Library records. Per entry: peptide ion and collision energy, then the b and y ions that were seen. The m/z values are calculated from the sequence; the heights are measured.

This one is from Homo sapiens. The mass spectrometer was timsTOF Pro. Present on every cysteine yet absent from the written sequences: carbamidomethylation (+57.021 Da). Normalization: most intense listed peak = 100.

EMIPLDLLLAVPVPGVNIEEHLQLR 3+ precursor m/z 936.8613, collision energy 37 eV
261.090	92	b2
374.174	44	b3
699.338	56	b6
702.883	86	y12++
800.944	52	y14++
812.422	69	b7
885.997	95	y16++
925.506	44	b8
942.539	77	y17++
1038.590	57	b9
1109.627	53	b10
1113.136	100	y20++
1218.205	39	y22++
1600.881	24	y14

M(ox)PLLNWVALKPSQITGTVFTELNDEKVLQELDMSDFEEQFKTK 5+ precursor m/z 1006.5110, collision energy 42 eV
376.255	54	y3
523.324	54	y4
585.307	35	b5
586.285	68	y9++
651.382	53	y5
780.425	56	y6
870.454	35	b7
873.898	6	y14++
909.468	28	y7
941.491	41	b8
983.545	68	b18++
994.469	58	y16++
1054.575	6	b9
1107.603	100	b20++
1171.563	34	y9
1172.125	48	b21++
1258.595	55	y10
1343.649	36	y22++
1471.770	6	b26++
1494.814	21	b13

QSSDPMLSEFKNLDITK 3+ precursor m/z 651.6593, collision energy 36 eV
361.245	69	y3
416.250	90	y7++
476.271	53	y4
554.306	100	y9++
589.356	71	y5
646.250	30	b6
703.398	20	y6
719.884	72	y12++
768.411	89	y13++
831.493	53	y7
978.562	48	y8
1194.636	55	y10

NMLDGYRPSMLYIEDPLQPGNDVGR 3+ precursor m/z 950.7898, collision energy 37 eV
474.202	52	b4
526.778	45	y10++
584.291	50	y11++
617.300	62	y6
639.802	70	b11++
705.355	47	y13++
714.353	65	y7
721.334	45	b12++
777.876	60	b13++
842.397	62	b14++
842.411	67	y8
850.388	39	b7
899.911	57	b15++
948.437	40	b16++
952.465	62	y17++
955.496	30	y9
1004.979	34	b17++
1052.548	26	y10
1069.008	35	b18++
1146.045	100	b20++
1296.618	34	y12
1303.139	58	y23++
1441.660	18	b12